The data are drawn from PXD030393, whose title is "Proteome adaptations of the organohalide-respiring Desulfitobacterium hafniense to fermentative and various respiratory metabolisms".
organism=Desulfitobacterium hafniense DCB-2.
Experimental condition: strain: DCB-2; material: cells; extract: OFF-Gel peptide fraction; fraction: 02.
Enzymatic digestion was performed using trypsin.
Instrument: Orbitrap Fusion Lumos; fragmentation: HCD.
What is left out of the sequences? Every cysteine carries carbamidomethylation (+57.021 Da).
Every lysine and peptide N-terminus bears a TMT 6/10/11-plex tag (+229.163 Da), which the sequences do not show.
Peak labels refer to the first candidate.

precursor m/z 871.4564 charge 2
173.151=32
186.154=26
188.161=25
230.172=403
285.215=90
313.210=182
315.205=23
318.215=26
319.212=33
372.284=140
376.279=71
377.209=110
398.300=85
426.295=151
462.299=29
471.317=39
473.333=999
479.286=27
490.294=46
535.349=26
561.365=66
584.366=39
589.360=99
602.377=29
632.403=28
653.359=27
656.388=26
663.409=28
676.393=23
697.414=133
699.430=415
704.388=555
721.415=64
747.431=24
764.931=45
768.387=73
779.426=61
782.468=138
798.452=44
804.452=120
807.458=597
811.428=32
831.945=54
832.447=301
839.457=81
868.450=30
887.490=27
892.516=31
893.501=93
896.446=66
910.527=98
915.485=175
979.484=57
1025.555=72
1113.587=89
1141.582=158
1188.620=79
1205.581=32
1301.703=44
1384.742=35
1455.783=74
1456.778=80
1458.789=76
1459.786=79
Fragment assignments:
mz,ion
376.279,y1 +K
473.333,y2 +P
602.377,y3 +E
699.430,y4 +P
377.209,b1 +M[Oxidation]
490.294,b2 +I
653.359,b3 +Y
768.387,b4 +D
896.446,b5 +Q
584.366,y3-H2O
782.468,y5-CH4SO
910.527,y6-CH4SO
1025.555,y7-CH4SO
1188.620,y8-CH4SO
1301.703,y9-CH4SO
426.295,b2-CH4SO
589.360,b3-CH4SO
704.388,b4-CH4SO
832.447,b5-CH4SO
979.484,b6-CH4SO
1205.581,b8-CH4SO
462.299,a2
868.450,a5
839.457,parent-CH4SO 2+
230.172,tag ion
Candidate: M[Oxidation]IYDQM[Oxidation]PEPK
Certainty: 0.99
Modified residues: oxidation on M1 and oxidation on M6
Elemental formula: C71[13C]8H126N14[15N]2O23S2
Monoisotopic mass: 1740.8832 Da
Precursor mass error: +8.6 ppm
Intensity explained: 57%
Backbone bonds with an ion: 9 of 9
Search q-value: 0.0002
Organism: Desulfitobacterium hafniense
Observed mass: 1740.898 Da
Residues the ladder does not order: none